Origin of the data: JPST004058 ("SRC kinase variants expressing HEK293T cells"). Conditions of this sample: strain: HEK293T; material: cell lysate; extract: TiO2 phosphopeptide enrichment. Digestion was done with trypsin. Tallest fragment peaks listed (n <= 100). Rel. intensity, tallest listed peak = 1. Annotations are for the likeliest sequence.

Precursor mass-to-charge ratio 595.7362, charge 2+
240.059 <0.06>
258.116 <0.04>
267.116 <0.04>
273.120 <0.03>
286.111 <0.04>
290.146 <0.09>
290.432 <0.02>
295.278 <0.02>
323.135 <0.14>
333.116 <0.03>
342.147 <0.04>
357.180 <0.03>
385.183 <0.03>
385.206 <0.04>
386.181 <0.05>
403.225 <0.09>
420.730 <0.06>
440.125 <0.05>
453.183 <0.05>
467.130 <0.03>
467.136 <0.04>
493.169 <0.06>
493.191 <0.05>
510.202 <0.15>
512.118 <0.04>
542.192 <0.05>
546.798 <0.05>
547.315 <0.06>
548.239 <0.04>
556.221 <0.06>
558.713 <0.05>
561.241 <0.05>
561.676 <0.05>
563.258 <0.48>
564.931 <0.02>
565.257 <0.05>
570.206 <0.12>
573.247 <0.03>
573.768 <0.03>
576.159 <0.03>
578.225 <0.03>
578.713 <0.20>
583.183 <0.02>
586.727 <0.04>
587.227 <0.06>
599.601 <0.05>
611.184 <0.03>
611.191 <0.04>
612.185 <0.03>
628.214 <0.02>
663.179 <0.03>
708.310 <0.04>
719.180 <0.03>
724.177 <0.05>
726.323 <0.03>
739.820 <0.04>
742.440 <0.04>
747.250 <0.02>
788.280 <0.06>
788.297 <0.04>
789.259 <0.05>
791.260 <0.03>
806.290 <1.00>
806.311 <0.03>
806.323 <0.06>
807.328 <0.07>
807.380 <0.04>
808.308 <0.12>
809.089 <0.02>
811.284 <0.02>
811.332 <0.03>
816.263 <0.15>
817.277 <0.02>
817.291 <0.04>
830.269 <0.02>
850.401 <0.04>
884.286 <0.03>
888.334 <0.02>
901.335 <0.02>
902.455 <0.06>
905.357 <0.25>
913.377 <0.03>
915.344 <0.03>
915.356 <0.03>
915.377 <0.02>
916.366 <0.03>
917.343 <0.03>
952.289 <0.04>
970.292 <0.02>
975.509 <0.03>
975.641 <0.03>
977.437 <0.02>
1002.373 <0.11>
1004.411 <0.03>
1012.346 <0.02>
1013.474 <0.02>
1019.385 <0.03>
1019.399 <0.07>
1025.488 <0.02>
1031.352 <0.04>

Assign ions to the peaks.
806.29 y5 | 563.26 y4 | 905.36 y6 | 510.20 y7++ | 1002.37 y7-NH3 | 290.15 y2 | 403.23 y3 | 1019.40 y7 | 587.23 precursor-NH3++ | 788.28 y5-H2O | 453.18 y6++ | 789.26 y5-NH3 | 558.71 y8-NH3++ | 286.11 b3 | 586.73 precursor-H2O++ | 258.12 a3 | 611.18 b5-NH3 | 385.18 b4 | 884.29 b7-NH3 | 273.12 y2-NH3 | 901.34 b7 | 888.33 y6-NH3 | 628.21 b5

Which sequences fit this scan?
GNNVY[Phospho]C[Carbamidomethyl]LDR
P(correct): 99%

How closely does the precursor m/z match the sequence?
Taking 595.7366 as the calculated m/z, the error equals -0.7 ppm.